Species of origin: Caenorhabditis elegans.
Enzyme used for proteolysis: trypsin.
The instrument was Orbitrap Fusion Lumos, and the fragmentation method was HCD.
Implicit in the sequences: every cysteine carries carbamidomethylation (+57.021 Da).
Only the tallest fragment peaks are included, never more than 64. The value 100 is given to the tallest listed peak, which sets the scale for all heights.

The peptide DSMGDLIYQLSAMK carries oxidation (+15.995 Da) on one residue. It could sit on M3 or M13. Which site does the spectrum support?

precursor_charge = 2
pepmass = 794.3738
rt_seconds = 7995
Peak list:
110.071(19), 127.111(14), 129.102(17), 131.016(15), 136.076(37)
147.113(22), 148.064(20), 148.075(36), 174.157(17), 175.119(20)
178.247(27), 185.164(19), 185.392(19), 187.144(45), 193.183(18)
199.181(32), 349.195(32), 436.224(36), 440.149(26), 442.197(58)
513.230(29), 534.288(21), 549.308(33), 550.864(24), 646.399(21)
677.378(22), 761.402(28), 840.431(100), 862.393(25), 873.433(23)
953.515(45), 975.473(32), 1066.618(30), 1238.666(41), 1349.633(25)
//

M3 is the modified position, so the peptide reads DSM[+15.9949]GDLIYQLSAMK. Agreement with y4 at 436.224, y7 at 840.431 and y8 at 953.515 is found for M3 but not for M13.

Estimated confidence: 99%
Annotation: 840.431 (y7) | 953.515 (y8) | 136.076 (Y immonium) | 436.224 (y4) | 549.308 (y5) | 349.195 (y3) | 147.113 (y1) | 129.102 (y1-H2O)